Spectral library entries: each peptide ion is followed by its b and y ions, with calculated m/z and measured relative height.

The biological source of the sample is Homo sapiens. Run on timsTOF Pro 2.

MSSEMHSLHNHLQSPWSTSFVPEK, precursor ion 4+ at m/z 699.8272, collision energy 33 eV
306.11 ... 5562 (b3)
373.21 ... 10000 (y3)
472.28 ... 5044 (y4)
589.30 ... 5288 (y10++)
619.34 ... 5044 (y5)
632.81 ... 3525 (y11++)
646.27 ... 4285 (b11++)
702.81 ... 6475 (b12++)
703.25 ... 2554 (b6)
706.38 ... 6260 (y6)
766.84 ... 4165 (b13++)
790.29 ... 3982 (b7)
807.42 ... 6323 (y7)
810.36 ... 5776 (b14++)
858.88 ... 3708 (b15++)
894.46 ... 5078 (y8)
951.92 ... 4043 (b16++)
995.44 ... 3313 (b17++)
1040.43 ... 3191 (b9)
1080.54 ... 1946 (y9)
1089.48 ... 3618 (b19++)
1177.59 ... 3677 (y10)
1264.62 ... 5015 (y11)

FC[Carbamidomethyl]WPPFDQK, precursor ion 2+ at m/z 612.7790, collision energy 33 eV
308.11 ... 3318 (b2)
494.19 ... 1106 (b3)
634.32 ... 1616 (y5)
731.37 ... 10000 (y6)
917.45 ... 2125 (y7)

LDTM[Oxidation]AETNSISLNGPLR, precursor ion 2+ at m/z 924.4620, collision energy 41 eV
442.28 ... 8599 (y4)
477.20 ... 5864 (b4)
669.40 ... 10000 (y6)
756.44 ... 8867 (y7)
892.37 ... 8398 (b8)
956.55 ... 5132 (y9)
979.40 ... 5269 (b9)

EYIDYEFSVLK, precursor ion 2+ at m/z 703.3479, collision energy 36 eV
260.20 ... 5981 (y2)
293.11 ... 4438 (b2)
359.27 ... 5049 (y3)
406.20 ... 5000 (b3)
446.30 ... 4766 (y4)
593.37 ... 10000 (y5)
722.41 ... 5420 (y6)
885.47 ... 6167 (y7)
1000.50 ... 4534 (y8)
1113.58 ... 6074 (y9)

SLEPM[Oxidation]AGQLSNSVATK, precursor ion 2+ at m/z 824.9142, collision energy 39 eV
319.20 ... 6187 (y3)
505.30 ... 8018 (y5)
574.25 ... 6733 (b5)
645.29 ... 4951 (b6)
702.31 ... 8364 (b7)
706.37 ... 7080 (y7)
819.46 ... 4009 (y8)
830.37 ... 6040 (b8)
943.46 ... 4060 (b9)
947.52 ... 5098 (y9)
1004.54 ... 10000 (y10)
1030.49 ... 1683 (b10)
1075.57 ... 3267 (y11)
1222.61 ... 5991 (y12)
1319.66 ... 4653 (y13)
1401.67 ... 1238 (b14)

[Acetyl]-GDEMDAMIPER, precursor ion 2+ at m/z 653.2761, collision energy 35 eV
215.07 ... 3479 (b2)
344.11 ... 8188 (b3)
401.21 ... 10000 (y3)
475.15 ... 4771 (b4)
514.30 ... 2104 (y4)
590.18 ... 4187 (b5)
645.34 ... 3750 (y5)
661.21 ... 8062 (b6)
716.38 ... 4751 (y6)
792.25 ... 2188 (b7)
831.40 ... 7769 (y7)
962.44 ... 3147 (y8)
1091.49 ... 1833 (y9)

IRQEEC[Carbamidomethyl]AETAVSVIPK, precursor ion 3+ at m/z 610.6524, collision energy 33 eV
244.17 ... 9380 (y2)
272.18 ... 4883 (y5++)
444.21 ... 4768 (b7++)
508.73 ... 7095 (b8++)
527.29 ... 3179 (b4)
543.35 ... 6279 (y5)
594.77 ... 7056 (b10++)
642.42 ... 8564 (y6)
656.34 ... 7285 (b5)
713.46 ... 7598 (y7)
814.50 ... 10000 (y8)
816.37 ... 5156 (b6)
842.42 ... 2054 (b15++)
858.93 ... 3218 (y15++)
887.40 ... 7598 (b7)
943.55 ... 3411 (y9)
1014.58 ... 4263 (y10)
1016.45 ... 2791 (b8)

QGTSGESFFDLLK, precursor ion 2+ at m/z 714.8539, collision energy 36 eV
488.31 ... 10000 (y4)
635.38 ... 5938 (y5)
782.44 ... 6182 (y6)
869.48 ... 5454 (y7)
998.52 ... 6060 (y8)
1055.54 ... 5820 (y9)
1142.57 ... 5938 (y10)
1169.51 ... 2666 (b11)
1243.62 ... 7817 (y11)

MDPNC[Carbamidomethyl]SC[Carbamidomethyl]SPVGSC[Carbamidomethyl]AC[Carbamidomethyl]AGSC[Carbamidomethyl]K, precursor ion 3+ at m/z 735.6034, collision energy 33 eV
247.07 ... 4624 (b2)
341.64 ... 6372 (y6++)
344.13 ... 4246 (b3)
394.18 ... 5137 (y3)
451.20 ... 3835 (y4)
457.17 ... 6475 (y8++)
458.17 ... 6748 (b4)
500.69 ... 6646 (y9++)
522.23 ... 4727 (y5)
529.20 ... 10000 (y10++)
578.73 ... 5034 (y11++)
618.20 ... 5410 (b5)
627.26 ... 7979 (y12++)
670.77 ... 5171 (y13++)
682.26 ... 4692 (y6)
705.23 ... 6611 (b6)
750.79 ... 3630 (y14++)
753.30 ... 4829 (y7)
794.30 ... 4590 (y15++)
865.26 ... 3904 (b7)
913.33 ... 2808 (y8)
952.30 ... 7432 (b8)
979.87 ... 3733 (y18++)
1000.36 ... 3562 (y9)
1057.39 ... 3835 (y10)
1148.42 ... 4863 (b10)
1156.45 ... 2397 (y11)
1205.44 ... 3801 (b11)
1253.51 ... 1849 (y12)
1292.47 ... 1644 (b12)
1340.54 ... 4280 (y13)

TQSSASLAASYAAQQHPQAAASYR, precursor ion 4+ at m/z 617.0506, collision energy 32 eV
230.11 ... 5620 (b2)
317.15 ... 6748 (b3)
425.21 ... 3462 (y3)
475.21 ... 3391 (b5)
496.25 ... 3499 (y4)
500.75 ... 4629 (y9++)
562.25 ... 8623 (b6)
564.78 ... 4312 (y10++)
567.29 ... 4312 (y5)
628.81 ... 5161 (y11++)
638.33 ... 3782 (y6)
664.33 ... 5830 (y12++)
675.33 ... 6006 (b7)
699.85 ... 10000 (y13++)
746.37 ... 4275 (b8)
766.38 ... 2510 (y7)
781.38 ... 5620 (y14++)
817.41 ... 2932 (b9)
824.89 ... 5762 (y15++)
860.41 ... 5088 (y16++)
863.44 ... 7065 (y8)
895.93 ... 4841 (y17++)
904.44 ... 2720 (b10)
985.47 ... 2333 (b20++)
1000.50 ... 4946 (y9)
1128.55 ... 4983 (y10)
1138.54 ... 3887 (b12)
1256.61 ... 883 (y11)
1398.69 ... 389 (y13)

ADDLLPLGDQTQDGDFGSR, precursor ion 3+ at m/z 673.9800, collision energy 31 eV
302.10 ... 6353 (b3)
415.18 ... 9634 (b4)
441.19 ... 6714 (y8++)
466.24 ... 5220 (y4)
528.27 ... 6094 (b5)
555.74 ... 5107 (y10++)
625.32 ... 4014 (b6)
638.29 ... 2445 (y6)
698.31 ... 4490 (y13++)
738.40 ... 5693 (b7)
746.84 ... 10000 (y14++)
753.32 ... 2920 (y7)
803.38 ... 4854 (y15++)
881.37 ... 5767 (y8)
982.42 ... 4636 (y9)
1139.56 ... 3503 (b11)
1282.53 ... 3833 (y12)

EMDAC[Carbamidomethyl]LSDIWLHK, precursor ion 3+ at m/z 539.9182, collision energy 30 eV
376.12 ... 6768 (b3)
397.26 ... 5059 (y3)
449.74 ... 6123 (y7++)
506.28 ... 7832 (y8++)
583.34 ... 10000 (y4)
586.30 ... 5591 (y9++)
607.19 ... 7944 (b5)
621.82 ... 2357 (y10++)
679.33 ... 4790 (y11++)
696.42 ... 4373 (y5)
744.85 ... 5552 (y12++)
811.45 ... 4067 (y6)
898.48 ... 4678 (y7)
1011.56 ... 3840 (y8)
1171.59 ... 3879 (y9)
1242.63 ... 456 (y10)

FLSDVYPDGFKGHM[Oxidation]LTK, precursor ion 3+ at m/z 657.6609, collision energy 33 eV
261.16 ... 4294 (b2)
463.22 ... 4766 (b4)
508.28 ... 2249 (y4)
517.78 ... 7046 (y9++)
562.29 ... 839 (b5)
623.82 ... 5337 (y11++)
702.36 ... 1812 (y6)
705.35 ... 4363 (y12++)
725.35 ... 5303 (b6)
754.88 ... 4866 (y13++)
812.40 ... 4060 (y14++)
830.46 ... 4060 (y7)
855.91 ... 10000 (y15++)
912.45 ... 3623 (y16++)
912.93 ... 4697 (b16++)
1246.62 ... 2214 (y11)

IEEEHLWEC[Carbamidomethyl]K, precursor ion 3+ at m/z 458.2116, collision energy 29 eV
307.14 ... 4788 (y2)
368.18 ... 4866 (y5++)
436.19 ... 5674 (y3)
436.71 ... 5791 (y6++)
501.22 ... 1892 (b4)
501.23 ... 7915 (y7++)
565.75 ... 6060 (y8++)
622.27 ... 10000 (y4)
630.27 ... 2625 (y9++)
638.28 ... 3860 (b5)
735.35 ... 3860 (y5)
751.36 ... 2781 (b6)
872.41 ... 5444 (y6)
1001.45 ... 3667 (y7)